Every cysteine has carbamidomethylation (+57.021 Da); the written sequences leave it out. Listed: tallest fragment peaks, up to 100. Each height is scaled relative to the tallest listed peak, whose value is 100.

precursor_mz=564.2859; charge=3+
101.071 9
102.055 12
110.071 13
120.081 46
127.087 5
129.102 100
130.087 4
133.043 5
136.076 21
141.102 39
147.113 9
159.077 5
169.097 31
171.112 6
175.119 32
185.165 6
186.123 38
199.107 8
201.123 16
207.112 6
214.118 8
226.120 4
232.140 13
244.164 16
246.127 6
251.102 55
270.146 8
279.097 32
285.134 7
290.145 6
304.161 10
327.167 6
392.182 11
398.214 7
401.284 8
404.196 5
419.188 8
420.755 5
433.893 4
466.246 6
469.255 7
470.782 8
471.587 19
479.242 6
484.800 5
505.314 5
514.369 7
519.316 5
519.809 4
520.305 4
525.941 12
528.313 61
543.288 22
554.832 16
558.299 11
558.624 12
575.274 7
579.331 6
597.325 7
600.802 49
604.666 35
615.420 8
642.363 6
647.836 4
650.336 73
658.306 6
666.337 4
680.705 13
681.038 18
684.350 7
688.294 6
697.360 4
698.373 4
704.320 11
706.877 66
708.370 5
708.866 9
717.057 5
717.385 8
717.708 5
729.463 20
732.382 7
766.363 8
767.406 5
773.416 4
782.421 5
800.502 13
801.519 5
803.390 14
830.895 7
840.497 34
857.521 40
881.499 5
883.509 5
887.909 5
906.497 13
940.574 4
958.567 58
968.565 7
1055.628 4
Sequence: DYLVDKLRPGDEDR (prob. 0.99)
Modified residues: none
Formula: C72H115N21O26
Theoretical neutral mass: 1689.8322 Da
Error: +2.2 ppm
Explained intensity: 30%
Backbone bonds with an ion: 10 of 13
Neutral mass: 1689.836 Da
Ion assignments: 102.055 [immonium E], 136.076 [immonium Y], 175.119 [y1], 251.102 [a2], 279.097 [b2], 290.145 [y2], 392.182 [b3], 419.188 [y3], 433.893 [y11+++], 471.587 [y12+++], 479.242 [y8++], 525.941 [y13+++], 543.288 [y9++], 600.802 [y10++], 650.336 [y11++], 688.294 [y6], 706.877 [y12++]

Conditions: Experimental condition: material: tempeh; extract: SDS lysate, S-Trap tryptic peptides. Digestion protease: trypsin. Instrument and fragmentation method: Orbitrap Exploris 480, HCD.